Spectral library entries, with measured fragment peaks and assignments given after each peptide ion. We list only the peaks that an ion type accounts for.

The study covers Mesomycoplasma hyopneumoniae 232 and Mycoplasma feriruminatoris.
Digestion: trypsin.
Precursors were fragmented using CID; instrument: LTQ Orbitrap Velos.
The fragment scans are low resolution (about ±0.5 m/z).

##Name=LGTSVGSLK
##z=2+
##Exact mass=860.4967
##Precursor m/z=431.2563
mz	int	Ion
147.1	2	y1
171.1	8	b2
260.2	2	y2
272.2	4	b3
337.3	100	y7-H2O^2
341.2	4	b4-H2O
346.3	6	y7^2
365.8	42	y8-H2O^2
404.3	34	y4
405.3	3	y4 13C
440.2	5	b5-H2O
503.3	20	y5
504.3	3	y5 13C
590.4	27	y6
591.4	4	y6 13C
673.4	2	y7-H2O
691.5	23	y7
692.4	4	y7 13C
697.4	5	b8-H2O
698.4	1	b8-H2O 13C
730.5	32	y8-H2O
748.5	18	y8
749.4	3	y8 13C
Estimated confidence: confident

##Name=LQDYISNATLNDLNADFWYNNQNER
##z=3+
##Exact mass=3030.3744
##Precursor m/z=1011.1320
mz	int	Ion
418.2	8	y3
520.2	8	b4
528.2	4	y4-H2O
546.3	9	y4
562.3	10	y8^2
633.4	8	b5
635.8	6	y9^2
643.2	10	y5-NH3
660.3	23	y5
661.4	5	y5 13C
774.4	68	y6
775.3	19	y6 13C
786.0	17	y12^2
905.5	14	b8
906.5	6	b8 13C
937.4	100	y7
938.4	31	y7 13C
957.1	56	y15^2
1047.9	9	b18^2
1064.3	29	y17^2
1099.5	9	y18^2
1101.6	14	b10-H2O
1102.6	21	b10-NH3
1103.6	7	b10-NH3 13C
1106.5	9	y8-NH3
1107.5	6	y8-NH3 13C
1119.6	15	b10
1120.7	17	b19-H2O^2
1123.6	40	y8
1124.6	25	y8 13C
1129.8	16	b19^2
1156.7	7	y19^2
1200.3	22	y20^2
1233.6	5	b11
1270.6	10	y9
1271.6	9	y9 13C
1348.7	7	b12
1385.7	13	y10
1386.8	11	y10 13C
1461.8	8	b13
1570.7	5	y12
Estimated confidence: confident

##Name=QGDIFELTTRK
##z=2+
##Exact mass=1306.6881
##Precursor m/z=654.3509
mz	int	Ion
283.1	16	b3-H2O
301.1	8	b3
303.3	3	y2
396.2	10	b4-H2O
397.2	24	b4-NH3
398.2	4	b4-NH3 13C
404.2	9	y3
414.3	3	b4
447.9	12	y7^2
504.4	36	y8^2
505.3	44	y4
506.4	9	y4 13C
543.3	9	b5-H2O
544.2	16	b5-NH3
545.3	4	b5-NH3 13C
562.0	10	y9^2
581.4	100	b10^2 or y10-H2O^2
600.4	7	y5-H2O
618.4	58	y5
619.4	20	y5 13C
672.4	11	b6-H2O
673.3	13	b6-NH3
674.3	3	b6-NH3 13C
729.5	10	y6-H2O
747.5	52	y6
748.4	21	y6 13C
803.3	2	b7
894.6	58	y7
895.6	27	y7 13C
1007.7	16	y8
1008.7	9	y8 13C
1122.6	5	y9
1123.6	5	y9 13C
1144.5	11	b10-NH3
1145.6	2	b10-NH3 13C
1162.7	6	y10-NH3
1179.7	4	y10
Estimated confidence: confident

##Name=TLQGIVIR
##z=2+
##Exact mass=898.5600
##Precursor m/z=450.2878
mz	int	Ion
175.1	2	y1
187.1	29	a2
215.1	20	b2
288.2	10	y2
343.2	48	b3
387.3	21	y3
388.2	2	y3 13C
399.9	7	y7^2
495.4	3	b5-H2O
500.4	8	y4
501.4	1	y4 13C
513.4	8	b5
557.4	66	y5
558.4	7	y5 13C
612.4	3	b6
668.5	6	y6-NH3
669.5	2	y6-NH3 13C
685.5	100	y6
686.5	17	y6 13C
Estimated confidence: confident

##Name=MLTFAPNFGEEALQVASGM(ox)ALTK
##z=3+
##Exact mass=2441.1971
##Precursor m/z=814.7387
mz	int	Ion
564.2	32	b5
636.4	89	y6
655.0	43	b12^2
711.2	31	b13^2
723.4	100	y7
732.6	28	y14^2
775.5	34	b14^2
825.2	51	b15^2
860.8	38	b16^2
893.4	62	y9
894.5	19	y9 13C
904.2	49	b17^2
922.2	34	b8
923.2	26	b8 13C
940.2	89	y18^2
975.7	24	y19^2
1021.7	24	y10
1041.7	49	b20^2
1049.2	29	y20^2
1098.3	73	b21^2
1099.9	32	y21^2
1108.5	21	b10
1134.6	18	y11
1139.7	17	b22-H2O^2
1148.6	36	b22^2
1308.7	25	b12
Estimated confidence: confident